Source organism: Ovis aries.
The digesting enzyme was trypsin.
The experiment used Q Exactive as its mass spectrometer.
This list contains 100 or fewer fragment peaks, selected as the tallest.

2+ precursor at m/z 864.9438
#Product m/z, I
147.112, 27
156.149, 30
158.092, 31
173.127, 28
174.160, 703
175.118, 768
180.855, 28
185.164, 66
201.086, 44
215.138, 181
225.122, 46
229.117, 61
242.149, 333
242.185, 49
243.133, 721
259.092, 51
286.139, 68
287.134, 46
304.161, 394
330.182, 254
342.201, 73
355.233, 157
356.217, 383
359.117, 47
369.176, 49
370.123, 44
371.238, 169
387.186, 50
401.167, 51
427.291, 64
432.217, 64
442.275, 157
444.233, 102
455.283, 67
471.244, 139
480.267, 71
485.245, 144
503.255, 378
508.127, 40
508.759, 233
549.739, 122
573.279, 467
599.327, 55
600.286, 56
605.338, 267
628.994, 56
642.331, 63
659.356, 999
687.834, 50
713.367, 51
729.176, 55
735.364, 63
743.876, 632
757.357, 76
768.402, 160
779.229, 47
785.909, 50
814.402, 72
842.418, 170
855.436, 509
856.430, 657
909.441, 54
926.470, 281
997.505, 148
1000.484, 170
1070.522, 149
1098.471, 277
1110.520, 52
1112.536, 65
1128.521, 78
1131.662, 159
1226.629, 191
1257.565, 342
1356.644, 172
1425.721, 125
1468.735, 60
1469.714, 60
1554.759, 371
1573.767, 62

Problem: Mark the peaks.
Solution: 158.092 (y1-NH3), 175.118 (y1), 215.138 (a2), 225.122 (b2-H2O), 229.117 (VE internal), 243.133 (b2), 259.092 (EE internal), 287.134 (y2-NH3), 304.161 (y2), 342.201 (Q[+0.9840]LV internal), 356.217 (b3), 427.291 (a4), 432.217 (y3), 444.233 (y7++), 455.283 (b4), 471.244 (Q[+0.9840]LVE internal), 485.245 (y4-H2O), 503.255 (y4), 508.759 (y8++), 573.279 (y9++), 642.331 (y5-NH3), 659.356 (y5), 713.367 (b6), 735.364 (y12-NH3++), 743.876 (y12++), 757.357 (y6-NH3), 842.418 (b7), 856.430 (p-NH3++), 1070.522 (b9), 1128.521 (y9-NH3), 1226.629 (b10), 1257.565 (y10-NH3), 1356.644 (y11-NH3), 1425.721 (b12), 1468.735 (y12-H2O), 1469.714 (y12-NH3), 1554.759 (b13)

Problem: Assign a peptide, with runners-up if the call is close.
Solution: IQ[+0.9840]LVEEELDRAQER
Conf.: high

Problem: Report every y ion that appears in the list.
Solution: y1, y2, y3, y4, y5, y7, y8, y9 and y12.

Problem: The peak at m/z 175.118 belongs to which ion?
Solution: Peak m/z 175.118 -> y1: the last residue (R), charge 1+.